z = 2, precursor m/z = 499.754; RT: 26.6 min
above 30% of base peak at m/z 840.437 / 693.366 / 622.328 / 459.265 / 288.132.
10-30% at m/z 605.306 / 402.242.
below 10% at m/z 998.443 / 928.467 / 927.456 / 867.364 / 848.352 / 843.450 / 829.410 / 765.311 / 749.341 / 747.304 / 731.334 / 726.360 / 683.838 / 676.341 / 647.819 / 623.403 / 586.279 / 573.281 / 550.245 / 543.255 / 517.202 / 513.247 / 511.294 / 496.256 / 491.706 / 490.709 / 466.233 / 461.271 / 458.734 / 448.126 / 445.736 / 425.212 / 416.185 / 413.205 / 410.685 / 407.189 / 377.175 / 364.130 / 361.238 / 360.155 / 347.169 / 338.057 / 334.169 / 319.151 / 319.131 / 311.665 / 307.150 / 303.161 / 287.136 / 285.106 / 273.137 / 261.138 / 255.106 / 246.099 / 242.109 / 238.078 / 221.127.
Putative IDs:
1) ASFAYGLNR (firm, 99%)
Mods: none
Chemical formula: C45H67N13O13
Calculated mass: 997.4981 Da
Explained intensity: 62%
Backbone bonds with an ion: 6 of 8
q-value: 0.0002
Protein: Isocitrate dehydrogenase [NADP] (CCNA_02607, A0A0H3C9I5)
Location: 193-201
Residues whose order the peaks leave open: L7-R9
Peaks accounted for:
288.132	b3-H2O
303.161	y5-NH3 2+
311.665	y5 2+
377.175	b4
402.242	y3
459.265	y4
605.306	y5-NH3
622.328	y5
676.341	y6-NH3
693.366	y6
840.437	y7
927.456	y8

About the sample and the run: This one is from Caulobacter vibrioides NA1000. Sample details: strain: NA1000; medium: PYE. The protein sample was treated with trypsin for digestion. Run on timsTOF Pro.